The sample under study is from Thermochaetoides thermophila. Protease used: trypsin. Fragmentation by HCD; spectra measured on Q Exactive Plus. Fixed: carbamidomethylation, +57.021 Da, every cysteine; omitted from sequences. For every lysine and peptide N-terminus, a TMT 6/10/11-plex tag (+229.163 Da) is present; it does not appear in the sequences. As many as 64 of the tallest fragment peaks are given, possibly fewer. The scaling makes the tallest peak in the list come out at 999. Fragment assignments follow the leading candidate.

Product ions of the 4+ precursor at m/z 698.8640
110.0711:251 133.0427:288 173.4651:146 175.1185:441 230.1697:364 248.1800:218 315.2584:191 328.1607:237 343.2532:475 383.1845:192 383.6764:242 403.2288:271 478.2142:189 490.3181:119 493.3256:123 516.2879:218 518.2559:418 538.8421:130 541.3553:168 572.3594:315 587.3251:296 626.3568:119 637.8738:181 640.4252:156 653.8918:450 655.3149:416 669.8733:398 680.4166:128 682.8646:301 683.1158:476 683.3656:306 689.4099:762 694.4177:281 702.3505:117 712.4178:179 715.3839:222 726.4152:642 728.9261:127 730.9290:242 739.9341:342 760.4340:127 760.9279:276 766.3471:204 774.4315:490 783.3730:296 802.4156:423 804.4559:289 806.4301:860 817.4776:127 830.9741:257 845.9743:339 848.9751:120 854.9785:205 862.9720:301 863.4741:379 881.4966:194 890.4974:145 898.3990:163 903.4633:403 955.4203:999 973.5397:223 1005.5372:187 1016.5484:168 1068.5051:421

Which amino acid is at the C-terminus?
R, arginine.

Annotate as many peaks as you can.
{"175.1185": "y1+ +R", "403.2288": "y3+ +ID", "518.2559": "y4+ +D", "655.3149": "y5+ +H", "328.1607": "y5++", "783.3730": "y6+ +Q", "898.3990": "y7+ +D", "955.4203": "y8+ +G", "478.2142": "y8++", "1068.5051": "y9+ +L", "343.2532": "b1+ +L", "541.3553": "b3+ +PT", "640.4252": "b4+ +V", "626.3568": "b9++", "669.8733": "b10++ +S", "726.4152": "b11++ +I", "806.4301": "b12++ +C", "862.9720": "b13++ +I", "1005.5372": "b16++ +LGD", "766.3471": "y6-NH3+", "383.1845": "y6-H2O++", "383.6764": "y6-NH3++", "315.2584": "a1+", "682.8646": "precursor-CH4SO++++", "110.0711": "immonium H", "133.0427": "immonium C(cam)", "230.1697": "cleaved tag", "683.1158": "precursor-CH4SO++++ isotope", "683.3656": "precursor-CH4SO++++ 2nd isotope", "863.4741": "b13++ isotope"}

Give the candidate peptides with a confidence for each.
LPTVPRPNM(ox)SICILGDQHDIDR
Confidence: high

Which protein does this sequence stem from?
Ribosomal protein (CTHT_0023560, G0S4Z9, Chaetomium thermophilum), residues 55 to 76.

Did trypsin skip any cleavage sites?
No missed sites.